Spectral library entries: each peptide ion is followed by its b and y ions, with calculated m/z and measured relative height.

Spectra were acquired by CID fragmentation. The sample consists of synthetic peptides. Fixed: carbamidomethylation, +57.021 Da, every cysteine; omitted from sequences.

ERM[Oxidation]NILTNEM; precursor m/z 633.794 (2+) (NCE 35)
BEGIN PEAKS
279.101;16 "y2"
286.151;3 "b2"
330.660;1 "b5++"
393.144;18 "y3"
433.186;2 "b3"
437.726;1 "b7++"
494.192;59 "y4"
547.229;5 "b4"
559.269;100 "b9++"
569.273;45 "y9++"
607.276;65 "y5"
660.313;56 "b5"
720.360;3 "y6"
773.397;72 "b6"
874.445;37 "b7"
981.438;2 "y8"
988.488;17 "b8"
1117.531;5 "b9"
END PEAKS

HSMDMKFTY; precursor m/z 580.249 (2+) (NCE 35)
BEGIN PEAKS
182.081;10 "y1"
225.098;26 "b2"
283.129;35 "y2"
356.139;6 "b3"
430.197;48 "y3"
439.188;19 "b7++"
471.166;48 "b4"
489.712;100 "b8++"
558.292;10 "y4"
602.206;26 "b5"
689.333;39 "y5"
730.301;45 "b6"
804.360;10 "y6"
877.370;16 "b7"
935.400;35 "y7"
978.417;6 "b8"
1022.432;32 "y8"
END PEAKS

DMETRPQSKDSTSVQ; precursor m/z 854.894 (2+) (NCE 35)
BEGIN PEAKS
247.075;2 "b2"
376.117;9 "b3"
426.209;2 "y8++"
477.165;5 "b4"
490.238;8 "y9++"
521.257;6 "y5"
537.256;2 "b9++"
538.765;4 "y10++"
594.769;18 "b10++"
616.815;5 "y11++"
633.266;90 "b5"
636.284;3 "y6"
638.285;10 "b11++"
667.339;51 "y12++"
688.809;8 "b12++"
730.319;9 "b6"
731.860;23 "y13++"
732.325;30 "b13++"
764.378;32 "y7"
781.859;100 "b14++"
797.380;92 "y14++"
858.377;26 "b7"
945.409;29 "b8"
979.469;1 "y9"
1073.504;29 "b9"
1076.522;22 "y10"
1188.531;44 "b10"
1232.623;6 "y11"
1275.563;12 "b11"
1333.671;7 "y12"
1376.611;7 "b12"
1462.713;3 "y13"
1463.643;5 "b13"
1562.712;9 "b14"
END PEAKS

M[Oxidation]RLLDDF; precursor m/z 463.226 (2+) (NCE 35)
BEGIN PEAKS
166.086;61 "y1"
265.660;1 "b4++"
281.113;33 "y2"
304.144;8 "b2"
323.173;3 "b5++"
380.687;53 "b6++"
389.708;5 "y6++"
396.140;17 "y3"
417.228;20 "b3"
509.224;5 "y4"
530.312;48 "b4"
622.308;8 "y5"
645.339;43 "b5"
760.366;100 "b6"
778.409;2 "y6"
END PEAKS

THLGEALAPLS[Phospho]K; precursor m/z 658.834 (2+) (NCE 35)
BEGIN PEAKS
239.114;48 "b2"
314.111;9 "y2"
352.198;49 "b3"
354.688;3 "y6++"
361.695;3 "b7++"
390.207;4 "y7++"
397.214;8 "b8++"
409.219;11 "b4"
427.195;14 "y3"
454.728;4 "y8++"
483.239;2 "y9++"
502.282;6 "b10++"
524.248;68 "y4"
538.262;46 "b5"
539.781;4 "y10++"
585.781;4 "b11++"
595.285;70 "y5"
608.310;8 "y11++"
708.369;8 "y6"
722.383;63 "b7"
779.406;11 "y7"
793.420;100 "b8"
890.473;5 "b9"
908.449;3 "y8"
965.470;36 "y9"
1003.557;9 "b10"
1078.554;40 "y10"
1170.555;3 "b11"
END PEAKS

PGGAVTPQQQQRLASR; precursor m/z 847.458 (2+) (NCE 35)
BEGIN PEAKS
262.151;8 "y2"
283.140;69 "b4"
333.188;8 "y3"
382.208;42 "b5"
446.272;46 "y4"
483.256;42 "b6"
493.778;4 "y8++"
557.807;8 "y9++"
580.309;8 "b7"
602.373;12 "y5"
606.334;100 "y10++"
656.858;62 "y11++"
706.392;19 "y12++"
708.367;19 "b8"
716.886;15 "b14++"
730.432;15 "y6"
741.910;19 "y13++"
760.402;15 "b15++"
770.421;65 "y14++"
798.932;73 "y15++"
858.490;8 "y7"
964.485;12 "b10"
986.549;15 "y8"
1114.608;12 "y9"
1211.660;54 "y10"
1248.644;46 "b12"
1312.708;8 "y11"
1361.728;15 "b13"
1432.766;12 "b14"
1519.798;46 "b15"
1539.835;4 "y14"
END PEAKS

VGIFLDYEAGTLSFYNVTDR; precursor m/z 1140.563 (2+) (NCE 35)
BEGIN PEAKS
391.194;8 "y3"
490.262;5 "y4"
530.334;1 "b5"
604.305;15 "y5"
608.304;1 "y10++"
636.815;2 "y11++"
645.361;7 "b6"
672.333;1 "y12++"
736.854;2 "y13++"
767.368;34 "y6"
808.424;9 "b7"
818.386;2 "y14++"
875.900;4 "y15++"
914.437;34 "y7"
937.467;22 "b8"
1001.469;100 "y8"
1005.976;10 "y17++"
1008.504;34 "b9"
1065.525;36 "b10"
1091.029;7 "y19++"
1114.553;35 "y9"
1166.573;12 "b11"
1215.600;24 "y10"
1272.622;75 "y11"
1279.657;17 "b12"
1343.659;43 "y12"
1366.689;9 "b13"
1472.702;30 "y13"
1513.757;5 "b14"
1635.765;18 "y14"
1676.821;7 "b15"
1750.792;20 "y15"
1790.864;3 "b16"
1863.876;5 "y16"
1889.932;14 "b17"
1990.980;2 "b18"
END PEAKS

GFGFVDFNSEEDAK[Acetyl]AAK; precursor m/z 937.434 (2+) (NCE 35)
BEGIN PEAKS
289.187;6 "y3"
409.187;6 "b4"
459.293;11 "y4"
508.255;13 "b5"
530.330;11 "y5"
623.282;9 "b6"
645.357;15 "y6"
683.810;1 "y12++"
733.344;3 "y13++"
770.351;19 "b7"
774.399;19 "y7"
793.344;1 "b14++"
806.878;9 "y14++"
828.862;2 "b15++"
835.389;11 "y15++"
864.381;1 "b16++"
884.394;8 "b8"
903.442;19 "y8"
908.923;2 "y16++"
971.426;4 "b9"
990.474;52 "y9"
1100.468;3 "b10"
1104.517;66 "y10"
1229.511;5 "b11"
1251.585;41 "y11"
1344.538;8 "b12"
1366.612;100 "y12"
1415.575;5 "b13"
1465.681;35 "y13"
1585.681;13 "b14"
1612.749;1 "y14"
1656.718;6 "b15"
1727.755;9 "b16"
END PEAKS

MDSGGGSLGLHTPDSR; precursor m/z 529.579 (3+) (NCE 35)
BEGIN PEAKS
247.075;16 "b2"
262.151;18 "y2"
334.107;3 "b3"
356.672;1 "y6++"
441.725;26 "y8++"
448.150;3 "b5"
474.231;3 "y4"
498.267;3 "y9++"
541.783;2 "y10++"
570.294;9 "y11++"
575.278;2 "y5"
598.805;22 "y12++"
627.315;12 "y13++"
663.293;12 "b14++"
670.831;100 "y14++"
712.337;1 "y6"
728.345;52 "y15++"
END PEAKS

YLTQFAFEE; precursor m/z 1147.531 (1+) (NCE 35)
BEGIN PEAKS
495.209;8 "y4"
506.261;6 "b4"
642.277;25 "y5"
653.329;15 "b5"
724.366;48 "b6"
770.336;7 "y6"
871.435;86 "b7"
984.467;2 "y8"
1000.477;100 "b8"
END PEAKS

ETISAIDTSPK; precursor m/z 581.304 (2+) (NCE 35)
BEGIN PEAKS
231.098;5 "b2"
244.166;8 "y2"
331.198;17 "y3"
344.182;3 "b3"
409.716;2 "y8++"
431.214;3 "b4"
432.245;11 "y4"
466.258;71 "y9++"
502.251;3 "b5"
516.782;1 "y10++"
547.272;100 "y5"
615.335;3 "b6"
660.356;66 "y6"
730.362;3 "b7"
731.393;33 "y7"
818.425;51 "y8"
831.409;4 "b8"
918.441;3 "b9"
931.509;14 "y9"
END PEAKS

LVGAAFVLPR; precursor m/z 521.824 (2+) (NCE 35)
BEGIN PEAKS
175.119;5 "y1"
213.160;27 "b2"
270.181;4 "b3"
272.172;16 "y2"
316.200;2 "y5++"
341.218;11 "b4"
385.256;28 "y3"
412.255;19 "b5"
415.748;3 "y8++"
465.282;4 "y9++"
484.324;24 "y4"
559.324;16 "b6"
631.393;35 "y5"
658.392;18 "b7"
702.430;30 "y6"
771.476;16 "b8"
773.467;4 "y7"
830.488;100 "y8"
868.529;4 "b9"
929.557;2 "y9"
END PEAKS

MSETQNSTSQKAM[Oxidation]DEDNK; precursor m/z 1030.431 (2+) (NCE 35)
BEGIN PEAKS
376.183;8 "y3"
449.170;3 "b4"
505.225;45 "y4"
577.229;9 "b5"
620.252;28 "y5"
647.291;4 "b12++"
685.299;3 "y12++"
691.272;8 "b6"
742.320;15 "y13++"
767.288;27 "y6"
778.304;12 "b7"
838.325;46 "y7"
856.873;46 "y15++"
900.357;1 "b16++"
921.395;9 "y16++"
957.378;7 "b17++"
966.420;59 "y8"
1094.478;19 "y9"
1181.510;42 "y10"
1222.537;18 "b11"
1282.558;24 "y11"
1293.574;31 "b12"
1369.590;18 "y12"
1440.609;23 "b13"
1483.633;15 "y13"
1555.636;61 "b14"
1611.692;9 "y14"
1684.679;20 "b15"
1799.706;100 "b16"
1913.749;1 "b17"
END PEAKS

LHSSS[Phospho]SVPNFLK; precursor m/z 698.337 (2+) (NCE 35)
BEGIN PEAKS
251.150;35 "b2"
260.197;5 "y2"
338.182;11 "b3"
340.126;12 "b6++"
359.218;5 "y6++"
402.734;2 "y7++"
407.265;8 "y3"
425.214;4 "b4"
438.187;5 "b8++"
486.234;28 "y8++"
495.208;4 "b9++"
521.308;8 "y4"
529.750;7 "y9++"
568.742;7 "b10++"
573.266;2 "y10++"
592.213;18 "b5"
618.361;100 "y5"
625.284;6 "b11++"
641.795;49 "y11++"
679.245;35 "b6"
717.429;6 "y6"
778.313;31 "b7"
804.461;19 "y7"
875.366;7 "b8"
971.460;4 "y8"
989.409;3 "b9"
1058.492;9 "y9"
1136.477;4 "b10"
1145.524;33 "y10"
1249.561;10 "b11"
END PEAKS